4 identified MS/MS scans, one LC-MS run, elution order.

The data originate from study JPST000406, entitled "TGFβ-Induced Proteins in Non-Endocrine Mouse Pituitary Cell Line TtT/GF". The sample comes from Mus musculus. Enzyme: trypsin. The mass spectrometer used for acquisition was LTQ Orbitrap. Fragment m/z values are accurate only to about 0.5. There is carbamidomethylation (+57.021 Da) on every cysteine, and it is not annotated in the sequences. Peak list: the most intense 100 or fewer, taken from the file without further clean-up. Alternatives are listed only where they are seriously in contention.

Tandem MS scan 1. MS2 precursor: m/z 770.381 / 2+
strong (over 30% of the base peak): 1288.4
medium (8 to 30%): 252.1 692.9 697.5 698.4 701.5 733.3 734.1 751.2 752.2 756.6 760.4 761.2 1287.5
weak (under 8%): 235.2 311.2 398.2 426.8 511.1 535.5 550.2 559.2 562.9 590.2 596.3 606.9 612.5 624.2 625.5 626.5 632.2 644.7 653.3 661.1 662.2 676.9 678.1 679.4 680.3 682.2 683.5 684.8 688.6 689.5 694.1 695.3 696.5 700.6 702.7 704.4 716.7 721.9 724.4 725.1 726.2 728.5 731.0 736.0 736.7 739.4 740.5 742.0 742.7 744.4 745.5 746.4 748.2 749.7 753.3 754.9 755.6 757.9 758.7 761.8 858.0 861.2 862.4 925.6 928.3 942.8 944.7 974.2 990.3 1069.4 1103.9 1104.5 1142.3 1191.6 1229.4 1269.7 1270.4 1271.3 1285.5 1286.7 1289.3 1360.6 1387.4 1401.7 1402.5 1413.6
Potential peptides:
1. HNPSNQSYTLSGTK(+6) | 99%
Modified residues: a heavy SILAC label on K14
Theoretical neutral mass: 1538.7421 Da
Share of listed intensity explained: 37%
Measured neutral mass: 1538.747 Da
Stretches of unproven order: H1-N2, N5-Q6, S7-Y8, T9-L10, T13-K14
Fragment annotation: y12 at 1288.4; precursor-H2O²⁺ at 761.2; b2 at 252.1; y13-H2O²⁺ at 692.9; b12 at 1286.7; b7-NH3 at 748.2; b2-NH3 at 235.2; y8 at 862.4; y12²⁺ at 644.7; y12 13C at 1289.3; y11 at 1191.6; y6 at 612.5; y10 at 1104.5; b8 at 928.3; b11 at 1229.4; y4 at 398.2

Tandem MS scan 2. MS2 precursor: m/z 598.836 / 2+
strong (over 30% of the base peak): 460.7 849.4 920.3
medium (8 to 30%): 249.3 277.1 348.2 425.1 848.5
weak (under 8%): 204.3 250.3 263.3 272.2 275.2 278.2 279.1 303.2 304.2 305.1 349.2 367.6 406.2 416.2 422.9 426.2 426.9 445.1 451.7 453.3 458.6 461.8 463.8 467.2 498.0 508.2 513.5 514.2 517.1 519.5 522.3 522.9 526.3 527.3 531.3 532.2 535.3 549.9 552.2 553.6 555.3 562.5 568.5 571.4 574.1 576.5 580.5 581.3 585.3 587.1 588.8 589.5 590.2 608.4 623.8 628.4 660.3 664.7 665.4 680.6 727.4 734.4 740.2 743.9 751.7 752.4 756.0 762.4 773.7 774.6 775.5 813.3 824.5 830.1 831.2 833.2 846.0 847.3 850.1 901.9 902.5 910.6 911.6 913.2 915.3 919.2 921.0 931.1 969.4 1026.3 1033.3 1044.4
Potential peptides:
1. YLAPSGPSGTLK(+6) | 99%
Modified residues: a heavy SILAC label on K12
Theoretical neutral mass: 1195.6544 Da
Share of listed intensity explained: 82%
Measured neutral mass: 1195.657 Da
Stretches of unproven order: Y1-L2, G6-K12
Fragment annotation: y9 at 849.4; y10 at 920.3; y10²⁺ at 460.7; y9²⁺ at 425.1; b2 at 277.1; a2 or y2-NH3 at 249.3; b3 at 348.2; y8 at 752.4; y10-H2O²⁺ at 451.7; y7 at 665.4

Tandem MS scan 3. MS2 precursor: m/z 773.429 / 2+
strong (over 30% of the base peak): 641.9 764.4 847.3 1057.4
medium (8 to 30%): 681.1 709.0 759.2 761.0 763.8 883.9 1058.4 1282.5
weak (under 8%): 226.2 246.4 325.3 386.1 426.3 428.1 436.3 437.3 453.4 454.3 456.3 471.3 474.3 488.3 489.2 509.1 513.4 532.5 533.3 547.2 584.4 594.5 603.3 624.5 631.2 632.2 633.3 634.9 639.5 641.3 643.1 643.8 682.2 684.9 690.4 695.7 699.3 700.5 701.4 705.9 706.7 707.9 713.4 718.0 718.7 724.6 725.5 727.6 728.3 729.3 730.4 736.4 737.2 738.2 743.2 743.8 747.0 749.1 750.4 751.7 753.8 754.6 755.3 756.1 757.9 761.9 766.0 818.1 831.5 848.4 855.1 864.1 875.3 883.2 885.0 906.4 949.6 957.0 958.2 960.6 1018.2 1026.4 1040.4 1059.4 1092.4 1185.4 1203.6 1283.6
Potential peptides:
1. EK(+6)PQPIPYVYGSR(+6) | 99%
Modified residues: a heavy SILAC label on K2 and a heavy SILAC label on R13
Theoretical neutral mass: 1544.8390 Da
Share of listed intensity explained: 57%
Measured neutral mass: 1544.843 Da
Stretches of unproven order: P3-Q4, P5-I6, Y8-V9, Y10-R13
Fragment annotation: precursor-H2O²⁺ at 764.4; y9 at 1057.4; y11²⁺ at 641.9; y7 at 847.3; y11 at 1282.5; y12²⁺ at 709.0; b6-H2O at 681.1; y7 13C at 848.4; y11 13C at 1283.6; y4 at 488.3; y6 at 750.4

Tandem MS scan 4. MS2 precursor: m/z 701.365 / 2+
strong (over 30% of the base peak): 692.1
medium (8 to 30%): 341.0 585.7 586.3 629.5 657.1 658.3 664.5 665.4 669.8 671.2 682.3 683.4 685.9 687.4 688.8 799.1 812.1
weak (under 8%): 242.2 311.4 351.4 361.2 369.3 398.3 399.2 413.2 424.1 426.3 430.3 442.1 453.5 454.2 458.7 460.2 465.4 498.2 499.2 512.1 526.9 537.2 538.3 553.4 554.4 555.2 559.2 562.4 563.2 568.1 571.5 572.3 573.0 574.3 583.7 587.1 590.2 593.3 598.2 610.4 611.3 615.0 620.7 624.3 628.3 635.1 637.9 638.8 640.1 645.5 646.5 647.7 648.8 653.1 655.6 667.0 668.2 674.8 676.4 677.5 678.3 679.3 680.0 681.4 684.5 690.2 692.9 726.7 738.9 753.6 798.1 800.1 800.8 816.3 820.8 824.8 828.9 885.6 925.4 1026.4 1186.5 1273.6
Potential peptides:
1. QSCTILISTMNK(+6) | 99%
Modified residues: a heavy SILAC label on K12
Theoretical neutral mass: 1400.7099 Da
Share of listed intensity explained: 30%
Measured neutral mass: 1400.715 Da
Stretches of unproven order: Q1-S2, C3-T4, T9-K12
Fragment annotation: precursor-H2O²⁺ at 692.1; y5 at 586.3; y6-NH3 at 682.3; b5-NH3 at 573.0; y4 at 499.2; b7 at 816.3; y6-H2O at 681.4; y8 at 925.4; y10 at 1186.5